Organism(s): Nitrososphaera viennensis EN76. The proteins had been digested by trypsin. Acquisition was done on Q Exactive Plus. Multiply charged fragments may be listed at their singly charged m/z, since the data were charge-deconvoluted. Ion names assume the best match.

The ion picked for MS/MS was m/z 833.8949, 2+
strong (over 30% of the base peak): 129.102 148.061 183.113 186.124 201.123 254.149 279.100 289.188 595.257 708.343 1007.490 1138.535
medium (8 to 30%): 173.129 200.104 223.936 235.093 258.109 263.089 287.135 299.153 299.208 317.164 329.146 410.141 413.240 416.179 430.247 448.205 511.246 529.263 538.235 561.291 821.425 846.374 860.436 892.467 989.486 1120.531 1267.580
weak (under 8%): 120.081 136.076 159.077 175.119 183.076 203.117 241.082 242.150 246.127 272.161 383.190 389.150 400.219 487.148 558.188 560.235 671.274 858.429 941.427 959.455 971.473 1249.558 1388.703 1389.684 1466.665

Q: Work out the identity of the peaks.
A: 148.061 -> y1 +E, 279.100 -> y2 +M, 410.141 -> y3 +M, 538.235 -> y4 +K, 595.257 -> y5 +G, 708.343 -> y6 +L, 821.425 -> y7 +L, 892.467 -> y8 +A, 1007.490 -> y9 +D, 1138.535 -> y10 +M, 1267.580 -> y11 +E, 1466.665 -> y13 +AQ, 201.123 -> b2 +LS, 272.161 -> b3 +A, 400.219 -> b4 +Q, 529.263 -> b5 +E, 846.374 -> b8 +MDA, 959.455 -> b9 +L, 1388.703 -> b13, 989.486 -> y9-H2O, 1120.531 -> y10-H2O, 1249.558 -> y11-H2O, 183.113 -> b2-H2O, 254.149 -> b3-H2O, 383.190 -> b4-NH3, 511.246 -> b5-H2O, 941.427 -> b9-H2O, 173.129 -> a2, 159.077 -> int SA, 186.124 -> int GK, 200.104 -> int AQ, 235.093 -> int MM-CO, 258.109 -> int QE, 263.089 -> int MM, 287.135 -> int SAQ, 299.208 -> int LGK, 317.164 -> int GKM, 329.146 -> int AQE, 389.150 -> int QEM, 413.240 -> int DALL, 416.179 -> int SAQE, 430.247 -> int LGKM, 448.205 -> int GKMM

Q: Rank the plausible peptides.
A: LSAQEMDALLGKMME, 0.99

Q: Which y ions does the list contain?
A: y1, y2, y3, y4, y5, y6, y7, y8, y9, y10, y11 and y13.

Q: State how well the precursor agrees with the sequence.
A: Theory gives m/z 833.8961; the error is then -1.4 ppm.

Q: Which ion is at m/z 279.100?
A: The peak at m/z 279.100 is the ion y2, which here means the last 2 residues (ME), charge 1+.

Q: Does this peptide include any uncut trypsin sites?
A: The peptide has 1, after K12.